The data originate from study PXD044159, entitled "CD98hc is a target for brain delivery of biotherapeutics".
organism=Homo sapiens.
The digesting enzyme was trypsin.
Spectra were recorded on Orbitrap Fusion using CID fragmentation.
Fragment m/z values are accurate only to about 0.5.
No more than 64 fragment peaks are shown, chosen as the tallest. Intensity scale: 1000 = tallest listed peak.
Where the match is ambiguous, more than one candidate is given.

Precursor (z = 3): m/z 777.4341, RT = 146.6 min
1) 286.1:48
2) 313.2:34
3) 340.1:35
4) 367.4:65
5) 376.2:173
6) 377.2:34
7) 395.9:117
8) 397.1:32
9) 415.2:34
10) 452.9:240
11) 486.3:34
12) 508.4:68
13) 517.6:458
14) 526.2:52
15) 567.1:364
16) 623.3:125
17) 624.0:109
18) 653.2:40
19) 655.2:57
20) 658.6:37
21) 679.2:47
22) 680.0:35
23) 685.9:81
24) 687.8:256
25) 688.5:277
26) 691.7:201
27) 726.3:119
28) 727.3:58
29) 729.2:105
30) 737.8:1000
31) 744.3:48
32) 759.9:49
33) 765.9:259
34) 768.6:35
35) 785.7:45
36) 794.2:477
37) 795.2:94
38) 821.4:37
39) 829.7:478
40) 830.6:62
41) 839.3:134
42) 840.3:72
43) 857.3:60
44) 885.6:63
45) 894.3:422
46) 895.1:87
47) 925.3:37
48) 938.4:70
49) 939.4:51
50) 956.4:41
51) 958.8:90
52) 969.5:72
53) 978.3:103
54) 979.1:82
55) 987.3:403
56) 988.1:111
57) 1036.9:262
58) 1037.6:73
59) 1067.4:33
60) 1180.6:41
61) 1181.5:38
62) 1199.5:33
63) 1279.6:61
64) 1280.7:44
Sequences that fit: {"EEVGEEAIVELVENGK[+229.1629]K[+229.1629]": 0.99}
PTMs: a TMT 6/10/11-plex tag on K16 and a TMT 6/10/11-plex tag on K17 | Elemental formula: C96[13C]8H174N22[15N]2O35 | Precursor mass error: +1.0 ppm | Share of listed intensity explained: 74% | Bond coverage: 15 of 16 | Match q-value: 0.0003 | From protein: Myosin-9 (MYH9, P35579) | Location: 48-64 | Species: Homo sapiens | Order not fixed by the main ion series: none
Identified fragments: b_3-H2O (340.1) | y_2²⁺ (367.4) | y_1 (376.2) | y_1+i (377.2) | y_3²⁺ (395.9) | b_4 (415.2) | y_4²⁺ (452.9) | y_5²⁺ (517.6) | b_5-H2O (526.2) | y_6²⁺ (567.1) | y_7²⁺ (623.3) | b_6-H2O (655.2) | y_8²⁺ (687.8) | y_15³⁺ (691.7) | b_7-H2O (726.3) | b_7-H2O+i (727.3) | y_9²⁺ (737.8) | b_7 (744.3) | y_10²⁺ (794.2) | y_11²⁺ (829.7) | b_8-H2O (839.3) | b_8-H2O+i (840.3) | b_8 (857.3) | y_12²⁺ (894.3) | b_9-H2O (938.4) | b_9-H2O+i (939.4) | b_9 (956.4) | y_13²⁺ (958.8) | b_16²⁺ or y_14-H2O²⁺ (978.3) | y_14²⁺ (987.3) | y_15²⁺ (1036.9) | b_11-H2O (1180.6) | b_11-H2O+i (1181.5)